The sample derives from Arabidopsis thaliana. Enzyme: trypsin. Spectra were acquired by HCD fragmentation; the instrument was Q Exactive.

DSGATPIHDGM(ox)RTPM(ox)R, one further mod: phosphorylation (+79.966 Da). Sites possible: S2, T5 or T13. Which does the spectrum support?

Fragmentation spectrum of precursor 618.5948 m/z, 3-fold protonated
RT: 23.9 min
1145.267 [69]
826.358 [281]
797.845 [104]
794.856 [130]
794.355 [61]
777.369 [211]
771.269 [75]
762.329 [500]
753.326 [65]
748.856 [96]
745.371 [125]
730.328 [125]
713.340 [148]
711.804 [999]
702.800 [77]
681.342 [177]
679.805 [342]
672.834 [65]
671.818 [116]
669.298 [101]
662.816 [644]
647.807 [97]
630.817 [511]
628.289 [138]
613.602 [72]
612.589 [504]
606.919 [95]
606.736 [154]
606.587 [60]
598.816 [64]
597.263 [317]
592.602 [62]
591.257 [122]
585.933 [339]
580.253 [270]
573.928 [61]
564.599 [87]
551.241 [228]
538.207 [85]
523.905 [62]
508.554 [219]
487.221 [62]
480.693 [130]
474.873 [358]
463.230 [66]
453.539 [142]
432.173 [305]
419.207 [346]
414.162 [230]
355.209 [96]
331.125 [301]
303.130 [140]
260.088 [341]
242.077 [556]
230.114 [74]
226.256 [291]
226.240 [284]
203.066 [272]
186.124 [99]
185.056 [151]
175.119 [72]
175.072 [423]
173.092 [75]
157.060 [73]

The residue carrying it is T13: DSGATPIHDGM(ox)RT(ph)PM(ox)R. The ions b(5) at 432.173, y(9)^2+ at 606.736 and y(11)^2+ at 711.804 fit T13 and not T5. Supporting ion data: b(3) at 260.088, y(11)^2+ at 711.804 and y(12)^2+ at 762.329. Fit: T13, not S2.

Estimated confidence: high, 99%
Fragment assignments: [(173.092, "internal AT"), (175.072, "a(2)"), (175.119, "y(1)"), (185.056, "b(2)-18"), (203.066, "b(2)"), (230.114, "internal GAT"), (242.077, "b(3)-18"), (260.088, "b(3)"), (303.130, "a(4)"), (331.125, "b(4)"), (355.209, "y(3)-64"), (414.162, "b(5)-18"), (419.207, "y(3)"), (432.173, "b(5)"), (463.230, "internal PIHD"), (480.693, "y(7)^2+"), (538.207, "y(8)^2+"), (551.241, "y(14)^3+"), (580.253, "y(15)^3+"), (585.933, "parent-98^3+"), (597.263, "parent-64^3+"), (606.736, "y(9)^2+"), (612.589, "parent-18^3+"), (662.816, "y(11)-98^2+"), (669.298, "b(13)-98^2+"), (679.805, "y(11)-64^2+"), (702.800, "y(11)-18^2+"), (711.804, "y(11)^2+"), (713.340, "y(12)-98^2+"), (730.328, "y(12)-64^2+"), (748.856, "y(13)-98^2+"), (753.326, "y(12)-18^2+"), (762.329, "y(12)^2+"), (777.369, "y(14)-98^2+"), (794.355, "y(14)-64^2+"), (797.845, "y(13)^2+"), (826.358, "y(14)^2+")]